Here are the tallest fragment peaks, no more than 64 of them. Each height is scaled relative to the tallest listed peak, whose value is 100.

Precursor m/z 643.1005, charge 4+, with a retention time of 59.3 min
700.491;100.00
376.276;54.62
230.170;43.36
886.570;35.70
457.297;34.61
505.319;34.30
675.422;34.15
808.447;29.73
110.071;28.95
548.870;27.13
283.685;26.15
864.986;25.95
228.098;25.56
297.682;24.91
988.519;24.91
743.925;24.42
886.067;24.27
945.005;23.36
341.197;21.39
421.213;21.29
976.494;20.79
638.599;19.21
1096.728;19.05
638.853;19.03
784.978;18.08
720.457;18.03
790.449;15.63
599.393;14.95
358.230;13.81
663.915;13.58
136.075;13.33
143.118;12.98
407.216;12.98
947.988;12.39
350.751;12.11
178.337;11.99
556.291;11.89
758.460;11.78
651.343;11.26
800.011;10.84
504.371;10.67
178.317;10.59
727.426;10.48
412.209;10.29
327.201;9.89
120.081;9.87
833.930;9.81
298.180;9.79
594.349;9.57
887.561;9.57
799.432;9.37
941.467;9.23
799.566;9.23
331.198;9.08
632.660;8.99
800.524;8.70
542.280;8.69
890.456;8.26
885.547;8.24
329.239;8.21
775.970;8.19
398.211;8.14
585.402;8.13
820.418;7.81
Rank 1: (tmt)-QVHSC(cam)LEGLREQLDGLEK(tmt) [near certain]
PTMs: a TMT 6/10/11-plex tag on the N-terminus, carbamidomethylation on C5 and a TMT 6/10/11-plex tag on K18
Calculated mass: 2568.3736 Da
Matched intensity: 50%
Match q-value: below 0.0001
Species: Homo sapiens
Measured neutral mass: 2568.373 Da
Order not fixed by the main ion series: G8-Q12
Ion assignments:
m/z 110.07: immonium H
m/z 230.17: whole tag
m/z 297.68: b3++
m/z 341.20: b4++
m/z 358.23: b1
m/z 376.28: y1
m/z 412.21: b5-H2O++
m/z 421.21: b5++
m/z 457.30: b2
m/z 505.32: y2
m/z 542.28: b7++
m/z 556.29: b12+++
m/z 594.35: b3
m/z 638.60: prec-H2O++++
m/z 638.85: prec-H2O++++ M+1
m/z 675.42: y4
m/z 743.93: y11++
m/z 790.45: y5
m/z 799.43: y12-H2O++
m/z 808.45: y12++
m/z 833.93: b12++
m/z 864.99: y13++
m/z 945.01: y14++
m/z 947.99: b14++
m/z 976.49: b15++
m/z 988.52: y15++

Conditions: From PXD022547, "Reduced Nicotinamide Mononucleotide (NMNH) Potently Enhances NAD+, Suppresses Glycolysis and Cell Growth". Sample: Homo sapiens. Sample conditions: material: cultured cells. Digestion enzyme: trypsin. Fragmentation was carried out by HCD, with Orbitrap Fusion Lumos as the instrument.